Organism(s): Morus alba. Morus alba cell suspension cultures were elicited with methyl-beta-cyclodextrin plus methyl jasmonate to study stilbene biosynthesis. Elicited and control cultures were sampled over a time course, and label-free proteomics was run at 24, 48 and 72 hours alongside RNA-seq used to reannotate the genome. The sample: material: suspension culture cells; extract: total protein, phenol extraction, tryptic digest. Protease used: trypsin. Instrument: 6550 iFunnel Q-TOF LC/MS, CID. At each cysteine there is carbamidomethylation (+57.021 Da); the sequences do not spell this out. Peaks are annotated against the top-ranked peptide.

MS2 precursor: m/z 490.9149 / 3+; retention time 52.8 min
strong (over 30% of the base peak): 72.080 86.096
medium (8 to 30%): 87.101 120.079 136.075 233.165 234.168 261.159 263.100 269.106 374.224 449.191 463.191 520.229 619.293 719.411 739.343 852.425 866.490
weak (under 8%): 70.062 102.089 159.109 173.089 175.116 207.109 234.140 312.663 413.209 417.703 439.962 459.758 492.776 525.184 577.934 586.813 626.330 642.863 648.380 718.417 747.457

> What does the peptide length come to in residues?
Its length is 12 residues.

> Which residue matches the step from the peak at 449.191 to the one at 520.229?
They sit 71.038 apart, and that matches alanine (A) (residue mass 71.037).

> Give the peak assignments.
72.08: imm(V); 86.10: imm(L/I); 175.12: y1+; 269.11: b2+; 312.66: b5++; 449.19: y3+; 520.23: y4+; 619.29: y5+; 739.34: b6+; 852.43: b7+

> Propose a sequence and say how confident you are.
MHIIEDIVANCR (confident, 99%)

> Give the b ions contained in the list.
b2, b5, b6 and b7.

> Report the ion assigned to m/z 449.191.
m/z 449.191 is labelled y3+, which refers to the last 3 residues (NCR), charge 1+.

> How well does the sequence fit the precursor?
m/z (calc) = 490.9112; error = +7.4 ppm.